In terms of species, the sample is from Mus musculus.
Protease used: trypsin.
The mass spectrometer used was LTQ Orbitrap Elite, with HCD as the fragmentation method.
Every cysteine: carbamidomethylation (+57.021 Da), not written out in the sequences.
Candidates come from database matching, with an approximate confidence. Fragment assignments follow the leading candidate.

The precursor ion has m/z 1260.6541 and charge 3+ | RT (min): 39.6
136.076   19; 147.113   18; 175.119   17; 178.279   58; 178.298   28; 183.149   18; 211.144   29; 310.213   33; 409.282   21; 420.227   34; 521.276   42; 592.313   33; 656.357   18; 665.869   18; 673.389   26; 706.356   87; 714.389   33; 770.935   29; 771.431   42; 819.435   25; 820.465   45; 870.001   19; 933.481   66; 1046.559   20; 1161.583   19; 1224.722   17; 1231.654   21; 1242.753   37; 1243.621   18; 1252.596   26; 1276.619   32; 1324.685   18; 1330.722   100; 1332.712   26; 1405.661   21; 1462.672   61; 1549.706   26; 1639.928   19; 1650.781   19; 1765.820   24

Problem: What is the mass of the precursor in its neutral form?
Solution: Multiplying (m/z − 1.00728) by 3 gives a neutral mass of 3778.940 Da.

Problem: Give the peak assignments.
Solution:
  147.11 y(1)
  420.23 y(3)
  521.28 y(4)
  592.31 y(5)
  706.36 y(6)
  819.44 y(7)
  933.48 y(8)
  1046.56 y(9)
  1161.58 y(10)
  1276.62 y(11)
  1405.66 y(12)
  1462.67 y(13)
  1549.71 y(14)
  1650.78 y(15)
  1765.82 y(16)
  673.39 b(6)
  1231.65 b(11)
  1330.72 b(12)
  665.87 b(12)++
  714.39 b(13)++
  770.94 b(14)++
  1639.93 b(15)
  820.47 b(15)++
  870.00 b(16)++
  183.15 PL-CO internal
  211.14 PL internal
  310.21 VPL internal
  409.28 VPLV internal
  136.08 immonium Y
  771.43 b(14)++ 13C

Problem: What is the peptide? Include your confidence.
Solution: IFAVEILDKSDVPLVVLYDTSGEDDININATCLK (99%)

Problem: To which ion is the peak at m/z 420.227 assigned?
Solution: The ion y(3) accounts for m/z 420.227: the last 3 residues (CLK), charge 1+.

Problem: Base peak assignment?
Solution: The signal at m/z 1330.722 is annotated b(12): the first 12 residues (IFAVEILDKSDV), charge 1+.

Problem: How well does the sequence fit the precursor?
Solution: Compared with the calculated m/z (1260.6482), the error amounts to +4.7 ppm.